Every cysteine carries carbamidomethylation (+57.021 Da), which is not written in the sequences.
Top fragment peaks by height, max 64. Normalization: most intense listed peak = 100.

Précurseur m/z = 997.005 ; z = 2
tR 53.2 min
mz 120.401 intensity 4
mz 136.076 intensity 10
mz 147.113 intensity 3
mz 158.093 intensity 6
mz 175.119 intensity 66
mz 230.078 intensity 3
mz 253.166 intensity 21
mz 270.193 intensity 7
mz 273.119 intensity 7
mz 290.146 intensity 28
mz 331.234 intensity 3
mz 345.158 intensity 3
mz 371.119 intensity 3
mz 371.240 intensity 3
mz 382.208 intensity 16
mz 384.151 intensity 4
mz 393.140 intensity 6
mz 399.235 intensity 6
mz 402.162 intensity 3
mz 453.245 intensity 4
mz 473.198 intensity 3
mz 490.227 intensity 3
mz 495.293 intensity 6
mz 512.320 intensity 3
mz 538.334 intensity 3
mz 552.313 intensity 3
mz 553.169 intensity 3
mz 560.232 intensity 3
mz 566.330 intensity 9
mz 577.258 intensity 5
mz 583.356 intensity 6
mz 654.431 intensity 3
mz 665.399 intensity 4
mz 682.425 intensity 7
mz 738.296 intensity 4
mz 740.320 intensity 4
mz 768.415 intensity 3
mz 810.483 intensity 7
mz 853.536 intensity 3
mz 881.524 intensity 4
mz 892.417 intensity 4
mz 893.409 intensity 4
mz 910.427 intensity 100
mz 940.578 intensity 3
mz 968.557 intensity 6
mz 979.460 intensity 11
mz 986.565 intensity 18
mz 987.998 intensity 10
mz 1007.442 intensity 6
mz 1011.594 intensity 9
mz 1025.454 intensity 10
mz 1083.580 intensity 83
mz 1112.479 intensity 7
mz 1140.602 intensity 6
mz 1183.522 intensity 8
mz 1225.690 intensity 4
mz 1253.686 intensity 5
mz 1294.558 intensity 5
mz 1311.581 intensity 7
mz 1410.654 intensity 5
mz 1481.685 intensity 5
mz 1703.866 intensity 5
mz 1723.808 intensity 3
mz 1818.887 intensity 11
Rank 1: IRELAVQASN(deam)GIYSAEDR
P(correct): 0.99
Molecular formula: C84H137N25O31
Calculated monoisotopic mass: 1991.9912 Da
Share of listed intensity explained: 84%
Protein's organism: Treponema denticola
Precursor neutral mass: 1991.995 Da
Annotation: 910.427 (y8), 1083.580 (b10), 175.119 (y1), 290.146 (y2), 253.166 (b2-NH3), 382.208 (b3-NH3), 1818.887 (b17), 136.076 (imm. Y), 987.998 (precursor-H2O++), 1025.454 (y9), 566.330 (b5-NH3), 1183.522 (y11), 1112.479 (y10), 1311.581 (y12), 273.119 (y2-NH3), 682.425 (b6), 810.483 (b7), 270.193 (b2), 158.093 (y1-NH3), 399.235 (b3), 495.293 (b4-NH3), 968.557 (b9), 1007.442 (y9-H2O), 583.356 (b5), 1140.602 (b11), 1410.654 (y13), 577.258 (y5), 1294.558 (y12-NH3), 1481.685 (y14), 1703.866 (b16), 1253.686 (b12), 881.524 (b8), 665.399 (b6-NH3), 1225.690 (a12), 892.417 (y8-H2O), 740.320 (y6), 490.227 (y4), 654.431 (a6), 1723.808 (y16), 560.232 (y5-NH3), 512.320 (b4), 371.240 (a3), 473.198 (y4-NH3), 402.162 (y3-NH3)

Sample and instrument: The sample was obtained from Treponema denticola ATCC 35405. Sample details: strain: ATCC 35405. The sample was digested using trypsin. Acquired on Q Exactive with HCD.